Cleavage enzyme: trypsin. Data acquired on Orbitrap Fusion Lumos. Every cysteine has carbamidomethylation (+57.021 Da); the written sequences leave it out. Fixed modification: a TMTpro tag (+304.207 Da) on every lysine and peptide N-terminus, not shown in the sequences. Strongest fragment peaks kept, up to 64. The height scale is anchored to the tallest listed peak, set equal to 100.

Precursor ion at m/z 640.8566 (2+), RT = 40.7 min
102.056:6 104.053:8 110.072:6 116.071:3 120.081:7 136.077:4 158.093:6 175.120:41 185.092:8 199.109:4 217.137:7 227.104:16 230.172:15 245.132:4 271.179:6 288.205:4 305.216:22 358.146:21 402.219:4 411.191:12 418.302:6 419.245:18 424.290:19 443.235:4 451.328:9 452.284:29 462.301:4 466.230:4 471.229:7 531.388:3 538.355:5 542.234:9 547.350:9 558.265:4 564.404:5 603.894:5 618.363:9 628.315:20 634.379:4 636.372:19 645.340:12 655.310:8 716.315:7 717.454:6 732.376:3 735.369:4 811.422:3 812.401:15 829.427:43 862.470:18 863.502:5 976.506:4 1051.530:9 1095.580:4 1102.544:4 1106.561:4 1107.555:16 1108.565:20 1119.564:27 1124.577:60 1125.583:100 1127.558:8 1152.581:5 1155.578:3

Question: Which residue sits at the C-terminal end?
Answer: That is arginine (R).

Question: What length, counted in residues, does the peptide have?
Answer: 8 residues long.

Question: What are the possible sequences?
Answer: FPSPEMIR, 99%

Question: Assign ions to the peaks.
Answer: 102.056: immonium E; 104.053: immonium M; 120.081: immonium F; 158.093: y1-NH3; 175.120: y1; 271.179: y2-NH3; 288.205: y2; 305.216: intact tag; 358.146: int. PEM; 402.219: y3-NH3; 411.191: int. PSPE; 419.245: y3; 424.290: a1; 452.284: b1; 471.229: int. PEMI; 542.234: int. PSPEM; 618.363: b3-H2O; 628.315: y5-NH3; 636.372: b3; 645.340: y5; 732.376: y6; 811.422: y7-H2O; 812.401: y7-NH3; 829.427: y7; 862.470: b5

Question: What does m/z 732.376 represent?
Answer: m/z 732.376 is y6: the last 6 residues (SPEMIR), charge 1+.